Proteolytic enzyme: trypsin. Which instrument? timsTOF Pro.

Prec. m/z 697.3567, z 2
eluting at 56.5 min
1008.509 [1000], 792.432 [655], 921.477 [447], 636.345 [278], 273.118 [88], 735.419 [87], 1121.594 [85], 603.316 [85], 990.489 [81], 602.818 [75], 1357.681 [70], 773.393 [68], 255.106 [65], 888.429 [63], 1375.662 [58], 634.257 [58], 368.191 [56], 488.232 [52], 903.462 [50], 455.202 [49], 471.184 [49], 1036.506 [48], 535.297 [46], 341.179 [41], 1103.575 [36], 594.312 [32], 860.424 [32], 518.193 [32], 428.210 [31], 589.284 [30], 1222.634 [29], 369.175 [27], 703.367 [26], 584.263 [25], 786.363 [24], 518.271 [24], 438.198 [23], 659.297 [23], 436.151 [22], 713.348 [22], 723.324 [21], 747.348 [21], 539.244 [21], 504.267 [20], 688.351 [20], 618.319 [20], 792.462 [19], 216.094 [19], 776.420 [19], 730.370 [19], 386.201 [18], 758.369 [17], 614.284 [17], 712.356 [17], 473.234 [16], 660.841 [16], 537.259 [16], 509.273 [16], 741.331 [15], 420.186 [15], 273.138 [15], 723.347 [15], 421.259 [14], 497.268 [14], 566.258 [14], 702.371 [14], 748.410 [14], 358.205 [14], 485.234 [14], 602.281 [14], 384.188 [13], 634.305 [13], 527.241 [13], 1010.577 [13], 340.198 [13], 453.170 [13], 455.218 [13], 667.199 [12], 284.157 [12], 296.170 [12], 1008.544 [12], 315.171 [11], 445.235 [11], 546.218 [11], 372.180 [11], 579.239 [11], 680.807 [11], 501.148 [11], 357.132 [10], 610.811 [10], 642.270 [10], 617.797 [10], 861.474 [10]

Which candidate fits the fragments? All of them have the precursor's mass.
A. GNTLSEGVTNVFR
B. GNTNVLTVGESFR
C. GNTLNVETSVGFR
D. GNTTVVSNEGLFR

Choice A, GNTLSEGVTNVFR.

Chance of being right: 0.99
Peak labels:
421.259: y3
535.297: y4
636.345: y5
735.419: y6
792.432: y7
921.477: y8
1008.509: y9
1121.594: y10
1222.634: y11
273.118: b3
386.201: b4
473.234: b5
602.281: b6
659.297: b7
758.369: b8
518.271: y4-17
903.462: y8-18
990.489: y9-18
1103.575: y10-18
602.818: y11-18^2
603.316: y11-17^2
255.106: b3-18
368.191: b4-18
369.175: b4-17
455.218: b5-18
584.263: b6-18
642.270: b7-17
741.331: b8-17
358.205: a4
730.370: a8
688.351: precursor-18^2